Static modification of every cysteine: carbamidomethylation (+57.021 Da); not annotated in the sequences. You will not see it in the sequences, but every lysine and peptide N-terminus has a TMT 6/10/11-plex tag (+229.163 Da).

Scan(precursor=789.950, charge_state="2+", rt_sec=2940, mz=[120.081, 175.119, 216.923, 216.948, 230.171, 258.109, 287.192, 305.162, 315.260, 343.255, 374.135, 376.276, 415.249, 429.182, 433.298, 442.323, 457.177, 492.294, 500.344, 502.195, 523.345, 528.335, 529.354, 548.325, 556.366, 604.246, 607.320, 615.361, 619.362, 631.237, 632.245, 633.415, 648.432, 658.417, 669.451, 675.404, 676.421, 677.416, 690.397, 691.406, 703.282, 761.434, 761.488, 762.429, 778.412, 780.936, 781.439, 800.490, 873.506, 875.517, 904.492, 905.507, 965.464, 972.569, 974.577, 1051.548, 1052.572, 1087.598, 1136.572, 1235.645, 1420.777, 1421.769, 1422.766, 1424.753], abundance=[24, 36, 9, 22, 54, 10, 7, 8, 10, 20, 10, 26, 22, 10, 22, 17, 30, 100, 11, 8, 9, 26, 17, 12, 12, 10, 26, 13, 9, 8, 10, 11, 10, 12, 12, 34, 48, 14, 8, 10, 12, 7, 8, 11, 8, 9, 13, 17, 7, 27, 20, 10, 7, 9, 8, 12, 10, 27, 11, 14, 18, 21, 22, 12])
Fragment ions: immonium F = 120.081, y1 = 175.119, tag ion = 230.171, b1 = 287.192, y2-NH3 = 305.162, b2 = 415.249, y4 = 492.294, a3 = 500.344, b3 = 528.335, y5 = 607.320, b4 = 675.404, precursor-H2O²⁺ = 780.936, precursor-NH3²⁺ = 781.439, b6 = 873.506, y8 = 904.492, b7 = 972.569, y9 = 1051.548, b8 = 1087.598
Leading candidate: GQIFPTVN(deam)GLFR
Confidence: confident
Competing matches: none
Chemical formula: C71[13C]4H116N17[15N]O19
Monoisotopic mass: 1577.8769 Da
Cleavages seen: 8 of 11
Protein match: SPT6 homolog, histone chaperone and transcription elongation factor (Supt6h, F1LR36)
Residues whose order the peaks leave open: P5-T6, G9-F11

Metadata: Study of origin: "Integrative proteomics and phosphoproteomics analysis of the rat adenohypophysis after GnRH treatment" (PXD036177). Sample from Rattus norvegicus. Sample conditions: material: adenohypophysis; multiplexed conditions: negative control and GnRH (gonadorelin) treated. The proteins were cleaved with trypsin. Which instrument and fragmentation? Q Exactive HF and HCD.